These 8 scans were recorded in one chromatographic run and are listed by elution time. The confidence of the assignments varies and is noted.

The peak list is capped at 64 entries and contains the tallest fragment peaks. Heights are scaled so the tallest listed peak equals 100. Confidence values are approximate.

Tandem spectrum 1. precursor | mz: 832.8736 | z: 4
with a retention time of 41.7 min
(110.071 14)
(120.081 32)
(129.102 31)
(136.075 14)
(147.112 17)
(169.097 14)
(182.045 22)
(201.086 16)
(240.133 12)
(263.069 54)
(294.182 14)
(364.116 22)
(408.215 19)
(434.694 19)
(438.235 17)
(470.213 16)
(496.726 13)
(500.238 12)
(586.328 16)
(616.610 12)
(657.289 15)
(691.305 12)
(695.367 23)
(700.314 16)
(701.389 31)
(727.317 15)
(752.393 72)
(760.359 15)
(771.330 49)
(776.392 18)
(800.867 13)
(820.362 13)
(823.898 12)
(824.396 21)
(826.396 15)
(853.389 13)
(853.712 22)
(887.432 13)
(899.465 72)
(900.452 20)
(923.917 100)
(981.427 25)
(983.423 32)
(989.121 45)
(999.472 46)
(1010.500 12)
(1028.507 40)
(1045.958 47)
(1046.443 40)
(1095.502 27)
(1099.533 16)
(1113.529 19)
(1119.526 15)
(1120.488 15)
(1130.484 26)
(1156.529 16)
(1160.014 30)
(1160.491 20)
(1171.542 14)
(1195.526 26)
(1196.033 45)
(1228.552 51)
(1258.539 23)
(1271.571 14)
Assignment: DM[+15.9949]TPPVNPAAEVEDPDDYKPEDWDE[+57.0215]RPK, more likely than not, 70%
Annotated peaks: 923.917 = y14 2+ | 263.069 = b2 | 1228.552 = y9 | 771.330 = b7 | 1045.958 = y16 2+ | 989.121 = y25 3+ | 1196.033 = y19 2+ 13C | 129.102 = y1-H2O | 1160.014 = y18 2+ | 1095.502 = y17 2+ | 1195.526 = y19 2+ | 981.427 = y15 2+ | 364.116 = b3 | 147.112 = y1 | 586.328 = y4 | 657.289 = b6 | 760.359 = y11 2+ | 136.075 = imm. Y | 294.182 = internal-PPV | 853.389 = y21 3+ | 887.432 = y6 | 240.133 = internal-PAA

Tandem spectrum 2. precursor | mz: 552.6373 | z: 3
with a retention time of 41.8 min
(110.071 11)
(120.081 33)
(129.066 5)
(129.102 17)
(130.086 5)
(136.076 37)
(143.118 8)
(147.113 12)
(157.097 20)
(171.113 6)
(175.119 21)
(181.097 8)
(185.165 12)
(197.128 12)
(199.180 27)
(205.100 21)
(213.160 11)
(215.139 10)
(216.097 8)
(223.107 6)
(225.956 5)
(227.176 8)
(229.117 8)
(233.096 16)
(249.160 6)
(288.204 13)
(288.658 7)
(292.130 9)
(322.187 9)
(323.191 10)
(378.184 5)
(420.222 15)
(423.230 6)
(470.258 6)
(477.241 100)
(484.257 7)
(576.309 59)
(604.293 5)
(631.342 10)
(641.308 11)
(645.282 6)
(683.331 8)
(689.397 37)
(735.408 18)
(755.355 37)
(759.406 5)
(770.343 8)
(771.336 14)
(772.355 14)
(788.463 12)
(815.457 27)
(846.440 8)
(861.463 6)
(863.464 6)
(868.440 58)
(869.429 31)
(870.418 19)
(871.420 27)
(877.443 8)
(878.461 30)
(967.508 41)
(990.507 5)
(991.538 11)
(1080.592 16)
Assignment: KPDIDE[+57.0215]IVLVGGSTR, less likely, 35%; or KPD[+57.0215]IDEIVLVGGSTR, less likely, 20%; or KPDID[+57.0215]EIVLVGGSTR, less likely, 20%
Annotated peaks (first sequence): 477.241 = y5 | 576.309 = y6 | 868.440 = b7 | 967.508 = b8 | 689.397 = y7 | 755.355 = b6 | 175.119 = y1 | 1080.592 = b9 | 420.222 = y4 | 788.463 = y8 | 288.658 = y6 2+ | 484.257 = b8 2+ | 378.184 = b6 2+

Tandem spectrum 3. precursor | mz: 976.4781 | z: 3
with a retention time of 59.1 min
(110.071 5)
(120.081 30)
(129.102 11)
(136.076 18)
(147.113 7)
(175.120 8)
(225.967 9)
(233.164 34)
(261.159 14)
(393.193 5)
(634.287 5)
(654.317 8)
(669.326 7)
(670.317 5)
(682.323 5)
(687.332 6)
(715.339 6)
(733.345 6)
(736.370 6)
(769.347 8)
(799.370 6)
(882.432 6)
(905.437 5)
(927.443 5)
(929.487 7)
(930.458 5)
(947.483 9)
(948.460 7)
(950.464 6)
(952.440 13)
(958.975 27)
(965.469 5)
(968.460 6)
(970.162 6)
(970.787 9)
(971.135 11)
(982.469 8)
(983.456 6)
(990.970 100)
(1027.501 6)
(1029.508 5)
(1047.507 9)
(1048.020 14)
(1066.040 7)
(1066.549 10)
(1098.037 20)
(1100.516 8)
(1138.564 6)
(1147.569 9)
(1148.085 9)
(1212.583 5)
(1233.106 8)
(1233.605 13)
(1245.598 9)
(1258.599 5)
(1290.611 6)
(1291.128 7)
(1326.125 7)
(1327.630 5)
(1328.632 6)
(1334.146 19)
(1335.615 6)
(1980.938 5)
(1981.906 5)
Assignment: FLSN[+0.9840]GNVTIPGQQDKDLFSETLEAM[+15.9949]R, highly likely, 85%; or FLSNGN[+0.9840]VTIPGQQDKDLFSETLEAM[+15.9949]R, less likely, 15%
Modified residues: deamidation on N4 and oxidation on M25 | Chemical formula: C126H199N33O45S | Monoisotopic mass: 2926.4019 Da | Matched intensity: 66% | Bonds covered: 13 of 25
Annotated peaks (first sequence): 990.970 = y17 2+ | 233.164 = a2 | 120.081 = imm. F | 958.975 = y17-CH4SO 2+ | 1098.037 = y19 2+ | 1334.146 = y24 2+ | 261.159 = b2 | 1233.605 = y22 2+ 13C | 952.440 = y8 | 1066.549 = y19-CH4SO 2+ 13C | 1147.569 = y20 2+ | 1047.507 = y18 2+ | 970.787 = prec-NH3 3+ | 947.483 = b9 | 654.317 = internal-PGQQDK | 175.120 = y1 | 1233.106 = y22 2+ | 982.469 = y17-NH3 2+ | 929.487 = b9-H2O | 1066.040 = y19-CH4SO 2+ | 1027.501 = b10-NH3 | 1328.632 = y11 13C | 736.370 = y6 | 733.345 = b7 | 715.339 = b7-H2O | 1138.564 = y20-H2O 2+ | 1290.611 = y23 2+ | 930.458 = b9-NH3 | 1980.938 = y17 | 1212.583 = y10 | 1327.630 = y11 | 634.287 = b6 | 393.193 = y3

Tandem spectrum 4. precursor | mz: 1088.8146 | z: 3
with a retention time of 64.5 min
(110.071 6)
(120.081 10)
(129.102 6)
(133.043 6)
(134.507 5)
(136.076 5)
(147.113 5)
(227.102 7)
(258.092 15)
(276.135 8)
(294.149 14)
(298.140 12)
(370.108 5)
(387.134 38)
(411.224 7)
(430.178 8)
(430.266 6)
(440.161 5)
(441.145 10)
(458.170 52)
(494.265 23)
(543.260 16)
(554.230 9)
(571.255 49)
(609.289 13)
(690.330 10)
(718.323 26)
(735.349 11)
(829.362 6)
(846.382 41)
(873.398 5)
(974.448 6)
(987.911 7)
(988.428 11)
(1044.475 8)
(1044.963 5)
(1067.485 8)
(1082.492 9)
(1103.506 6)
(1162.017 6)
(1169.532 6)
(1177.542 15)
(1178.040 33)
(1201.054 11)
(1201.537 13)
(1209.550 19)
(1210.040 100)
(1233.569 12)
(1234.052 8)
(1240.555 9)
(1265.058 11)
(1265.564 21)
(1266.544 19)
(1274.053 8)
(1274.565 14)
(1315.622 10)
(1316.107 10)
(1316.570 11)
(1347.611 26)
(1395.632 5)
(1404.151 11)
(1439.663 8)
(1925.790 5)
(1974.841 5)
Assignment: C[+57.0215]PEALFQPSFLGMESC[+57.0215]GIHETTYN[+0.9840]SIM[+15.9949]K, almost certain, 99%
Modified residues: carbamidomethylation on C1, carbamidomethylation on C16, deamidation on N24 and oxidation on M27 | Chemical formula: C141H214N34O47S4 | Monoisotopic mass: 3263.4283 Da | Matched intensity: 80% | Bonds covered: 17 of 27
Annotated peaks: 1210.040 = y21 2+ | 458.170 = b4 | 571.255 = b5 | 846.382 = b7 | 387.134 = b3 | 1178.040 = y21-CH4SO 2+ | 718.323 = b6 | 1347.611 = y23 2+ | 494.265 = y4 | 1265.564 = y22-NH3 2+ | 543.260 = a5 | 258.092 = b2 | 1177.542 = b10 | 1274.565 = y22 2+ 13C | 294.149 = y2 | 609.289 = y5 | 1201.537 = y21-NH3 2+ | 298.140 = internal-PEA | 1265.058 = y22-H2O 2+ | 1404.151 = y24 2+ | 120.081 = imm. F | 690.330 = a6 | 1240.555 = y10 | 430.178 = a4 | 1044.475 = y18 2+ | 1439.663 = y25 2+ | 1067.485 = prec-CH4SO 3+ | 1274.053 = y22 2+ | 276.135 = internal-FQ | 411.224 = internal-PEAL | 227.102 = internal-PE | 987.911 = y17 2+ | 1103.506 = y9 | 129.102 = y1-H2O | 430.266 = y4-CH4SO | 829.362 = y14 2+ | 133.043 = a1 | 974.448 = y8 | 110.071 = imm. H | 136.076 = imm. Y | 873.398 = y7 | 440.161 = b4-H2O | 1974.841 = y17 | 1395.632 = y24-NH3 2+ | 147.113 = y1

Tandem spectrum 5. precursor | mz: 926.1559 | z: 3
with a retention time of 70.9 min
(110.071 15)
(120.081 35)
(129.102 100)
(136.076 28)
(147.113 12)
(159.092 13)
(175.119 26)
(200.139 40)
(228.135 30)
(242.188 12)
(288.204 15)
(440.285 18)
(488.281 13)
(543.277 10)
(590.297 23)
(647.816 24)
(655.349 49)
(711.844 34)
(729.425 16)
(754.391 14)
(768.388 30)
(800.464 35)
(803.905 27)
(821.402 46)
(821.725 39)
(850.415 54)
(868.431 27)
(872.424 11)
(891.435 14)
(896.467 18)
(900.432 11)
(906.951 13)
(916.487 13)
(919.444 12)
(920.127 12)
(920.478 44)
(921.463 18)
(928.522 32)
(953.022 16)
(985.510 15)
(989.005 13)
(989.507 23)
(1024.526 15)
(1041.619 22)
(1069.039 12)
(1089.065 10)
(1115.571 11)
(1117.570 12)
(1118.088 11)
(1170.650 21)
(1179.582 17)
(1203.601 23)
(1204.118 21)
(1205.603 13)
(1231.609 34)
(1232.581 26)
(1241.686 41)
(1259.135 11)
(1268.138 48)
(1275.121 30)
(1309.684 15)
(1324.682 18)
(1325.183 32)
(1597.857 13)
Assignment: KIEGDVTEIH[+57.0215]DQIAELQAQIAELR, highly likely, 90%
Modified residues: carbamidomethylation on H10 | Chemical formula: C119H198N34O42 | Monoisotopic mass: 2775.4403 Da | Matched intensity: 49% | Bonds covered: 18 of 23
Annotated peaks: 1268.138 = y22 2+ | 920.478 = prec-NH3 3+ | 1241.686 = y11 | 800.464 = y7 | 711.844 = b12 2+ | 1325.183 = y23 2+ 13C | 928.522 = y8 | 768.388 = b13 2+ | 803.905 = b14 2+ | 868.431 = b15 2+ | 175.119 = y1 | 647.816 = b11 2+ | 590.297 = b10 2+ | 1203.601 = y21 2+ | 989.507 = b17 2+ 13C | 1041.619 = y9 | 1170.650 = y10 | 896.467 = y15 2+ | 1324.682 = y23 2+ | 1179.582 = b10 | 729.425 = y6 | 953.022 = y16 2+ | 288.204 = y2 | 985.510 = b9 | 110.071 = imm. H | 1024.526 = b18 2+ | 488.281 = y4 | 989.005 = b17 2+ | 1597.857 = y14 | 242.188 = b2 | 872.424 = b8 | 1259.135 = y22-H2O 2+ | 543.277 = b5

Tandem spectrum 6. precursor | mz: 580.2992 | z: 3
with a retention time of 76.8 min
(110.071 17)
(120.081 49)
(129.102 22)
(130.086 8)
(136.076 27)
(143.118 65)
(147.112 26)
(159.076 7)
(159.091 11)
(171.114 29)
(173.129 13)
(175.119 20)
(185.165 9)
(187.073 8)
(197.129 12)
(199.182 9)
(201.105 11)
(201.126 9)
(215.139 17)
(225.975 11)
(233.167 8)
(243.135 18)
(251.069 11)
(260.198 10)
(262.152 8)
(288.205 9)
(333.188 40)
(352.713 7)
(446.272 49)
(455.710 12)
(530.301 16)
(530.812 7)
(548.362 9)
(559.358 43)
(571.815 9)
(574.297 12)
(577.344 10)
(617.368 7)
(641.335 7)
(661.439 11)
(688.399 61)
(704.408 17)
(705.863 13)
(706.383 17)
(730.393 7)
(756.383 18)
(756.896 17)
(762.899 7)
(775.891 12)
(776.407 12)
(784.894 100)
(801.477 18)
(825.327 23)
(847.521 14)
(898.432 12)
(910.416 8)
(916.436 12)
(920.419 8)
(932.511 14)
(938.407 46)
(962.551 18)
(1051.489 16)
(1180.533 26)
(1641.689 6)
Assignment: GLGTEEDTLIEILASR with a sodium ion in place of a proton (+21.982 Da); the site is not settled, highly likely, 90%
Annotated peaks: 784.894 = y14 2+ | 143.118 = a2 | 688.399 = y6 | 446.272 = y4 | 938.407 = b9 | 559.358 = y5 | 333.188 = y3 | 171.114 = b2 | 1180.533 = b11 | 825.327 = b8 | 175.119 = y1 | 243.135 = internal-IE | 756.383 = y13 2+ | 801.477 = y7 | 215.139 = internal-TL | 1051.489 = b10 | 705.863 = y12 2+ | 197.129 = internal-TL-H2O | 775.891 = y14-H2O 2+ | 574.297 = prec-H2O 3+ | 910.416 = a9 | 262.152 = y2 | 641.335 = y11 2+ | 159.076 = internal-GT

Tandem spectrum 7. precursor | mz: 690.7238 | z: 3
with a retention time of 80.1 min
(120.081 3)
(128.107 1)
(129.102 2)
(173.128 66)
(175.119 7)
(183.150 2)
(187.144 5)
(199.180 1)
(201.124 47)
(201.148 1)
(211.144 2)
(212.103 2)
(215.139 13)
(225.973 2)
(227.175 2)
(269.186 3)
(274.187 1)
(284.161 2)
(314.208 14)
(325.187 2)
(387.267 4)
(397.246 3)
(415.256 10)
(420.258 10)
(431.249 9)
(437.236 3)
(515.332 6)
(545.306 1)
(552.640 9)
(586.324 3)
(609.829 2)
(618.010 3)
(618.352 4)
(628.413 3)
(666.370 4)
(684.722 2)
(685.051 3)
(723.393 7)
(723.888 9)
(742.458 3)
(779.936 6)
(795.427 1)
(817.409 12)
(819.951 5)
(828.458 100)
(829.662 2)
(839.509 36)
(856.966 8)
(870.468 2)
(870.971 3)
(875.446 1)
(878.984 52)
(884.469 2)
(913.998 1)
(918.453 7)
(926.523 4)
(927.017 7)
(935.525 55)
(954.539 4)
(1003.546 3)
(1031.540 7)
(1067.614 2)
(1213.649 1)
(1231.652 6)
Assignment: SLLTPLNLEIDPNIQIVR plus a sodium ion in place of a proton (+21.982 Da), site not determined, highly likely, 90%
Annotated peaks: 828.458 = y14 2+ | 173.128 = a2 | 935.525 = y16 2+ | 878.984 = y15 2+ | 201.124 = b2 | 839.509 = y7 | 314.208 = b3 | 215.139 = internal-LT | 420.258 = y7 2+ | 415.256 = b4 | 723.888 = y12 2+ 13C | 927.017 = y16-NH3 2+ | 723.393 = y12 2+ | 175.119 = y1 | 515.332 = y4 | 1231.652 = b11 | 779.936 = y13 2+ | 187.144 = internal-LT-CO | 819.951 = y14-NH3 2+ | 954.539 = y8 | 926.523 = y16-H2O 2+ | 666.370 = y11 2+ | 387.267 = y3 | 1003.546 = b9 | 586.324 = y15 3+ | 685.051 = prec-NH3 3+ | 628.413 = y5 | 397.246 = b4-H2O | 870.971 = y15-NH3 2+ 13C | 742.458 = y6 | 325.187 = internal-PLN | 1067.614 = y9 | 609.829 = y10 2+ | 183.150 = internal-PL-CO | 212.103 = internal-PN | 211.144 = internal-PL | 684.722 = prec-H2O 3+ | 870.468 = y15-NH3 2+ | 227.175 = internal-LL | 274.187 = y2 | 199.180 = internal-LL-CO | 1213.649 = b11-H2O

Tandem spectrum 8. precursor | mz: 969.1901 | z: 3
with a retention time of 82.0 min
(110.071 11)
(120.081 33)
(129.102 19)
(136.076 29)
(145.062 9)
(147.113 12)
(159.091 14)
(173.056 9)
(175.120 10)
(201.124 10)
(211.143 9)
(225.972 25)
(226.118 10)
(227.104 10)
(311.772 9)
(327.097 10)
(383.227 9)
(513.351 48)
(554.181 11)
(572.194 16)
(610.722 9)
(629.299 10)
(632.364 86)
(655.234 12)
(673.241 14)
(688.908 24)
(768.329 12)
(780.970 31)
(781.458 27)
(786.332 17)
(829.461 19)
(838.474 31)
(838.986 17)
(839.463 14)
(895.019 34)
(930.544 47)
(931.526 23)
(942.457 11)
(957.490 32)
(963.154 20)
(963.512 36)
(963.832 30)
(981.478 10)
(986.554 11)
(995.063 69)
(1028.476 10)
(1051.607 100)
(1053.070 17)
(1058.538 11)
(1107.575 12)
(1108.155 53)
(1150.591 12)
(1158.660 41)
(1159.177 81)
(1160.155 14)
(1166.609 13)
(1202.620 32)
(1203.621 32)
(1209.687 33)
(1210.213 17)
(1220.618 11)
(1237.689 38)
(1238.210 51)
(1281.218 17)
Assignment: DGN[+0.9840]GSGTTLLEALDAILPPSRPTDKPLR, more likely than not, 70%; or DGNGSGTTLLEALDAILPPSRPTDKPLR via the M+1 peak, less likely, 15%
Annotated peaks (first sequence): 1051.607 = y19 2+ | 632.364 = y11 2+ | 995.063 = y18 2+ | 1108.155 = y20 2+ | 513.351 = y4 | 930.544 = y17 2+ | 1158.660 = y21 2+ | 1237.689 = y23 2+ | 963.512 = prec-NH3 3+ | 895.019 = y16 2+ | 780.970 = y14 2+ | 838.474 = y15 2+ | 688.908 = y12 2+ | 829.461 = y15-H2O 2+ | 786.332 = b9-H2O | 1281.218 = y24 2+ | 572.194 = b7-H2O | 673.241 = b8-H2O | 986.554 = y18-NH3 2+ | 175.120 = y1 | 327.097 = b4-H2O | 173.056 = b2 | 145.062 = a2 | 211.143 = internal-LP

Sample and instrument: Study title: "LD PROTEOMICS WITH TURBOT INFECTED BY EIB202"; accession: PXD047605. The sample material stems from Scophthalmus maximus. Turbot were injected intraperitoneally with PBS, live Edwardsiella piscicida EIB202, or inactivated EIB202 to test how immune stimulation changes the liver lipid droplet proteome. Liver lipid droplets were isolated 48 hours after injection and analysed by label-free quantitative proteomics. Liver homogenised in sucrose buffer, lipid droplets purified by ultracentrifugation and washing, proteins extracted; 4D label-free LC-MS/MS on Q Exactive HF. The sample: material: liver lipid droplets; time: 48 hours post-injection; treatment: PBS injection (control). Proteins were proteolysed with trypsin. Tandem mass spectra were obtained on Q Exactive HF by means of HCD fragmentation.